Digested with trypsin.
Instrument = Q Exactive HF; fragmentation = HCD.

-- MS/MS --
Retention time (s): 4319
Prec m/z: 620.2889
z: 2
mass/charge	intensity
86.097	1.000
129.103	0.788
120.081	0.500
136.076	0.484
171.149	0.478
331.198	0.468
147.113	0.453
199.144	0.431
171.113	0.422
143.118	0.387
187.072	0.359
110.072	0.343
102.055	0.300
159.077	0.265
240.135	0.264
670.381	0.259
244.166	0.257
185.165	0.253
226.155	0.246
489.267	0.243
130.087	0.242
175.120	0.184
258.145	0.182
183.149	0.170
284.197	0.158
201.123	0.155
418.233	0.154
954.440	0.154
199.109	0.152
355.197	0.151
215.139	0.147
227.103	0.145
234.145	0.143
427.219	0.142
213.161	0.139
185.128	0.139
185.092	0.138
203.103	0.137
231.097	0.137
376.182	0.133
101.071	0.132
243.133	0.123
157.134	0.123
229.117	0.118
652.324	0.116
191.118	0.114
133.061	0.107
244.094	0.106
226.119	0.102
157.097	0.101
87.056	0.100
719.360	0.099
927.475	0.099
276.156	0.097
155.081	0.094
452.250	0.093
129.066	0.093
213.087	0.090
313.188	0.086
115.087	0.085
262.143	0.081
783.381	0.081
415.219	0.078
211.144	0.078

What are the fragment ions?
immonium L/I at 86.097, immonium N at 87.056, y1-H2O at 129.103, y1-NH3 at 130.087, immonium Y at 136.076, y1 at 147.113, a2 at 159.077, b2 at 187.072, a3 at 258.145, y2 at 262.143, y3 at 376.182, y4 at 489.267, y5 at 652.324, y6 at 783.381, y8 at 954.440

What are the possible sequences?
DAVGNMYLNDK
How sure: 99%

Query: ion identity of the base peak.
m/z 86.097 is identified as immonium L/I, representing the immonium ion of leucine or isoleucine.

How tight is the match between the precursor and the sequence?
Since the calculated m/z is 620.2873, the error works out to +2.5 ppm.

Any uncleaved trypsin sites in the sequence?
Count: 0.

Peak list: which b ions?
b2.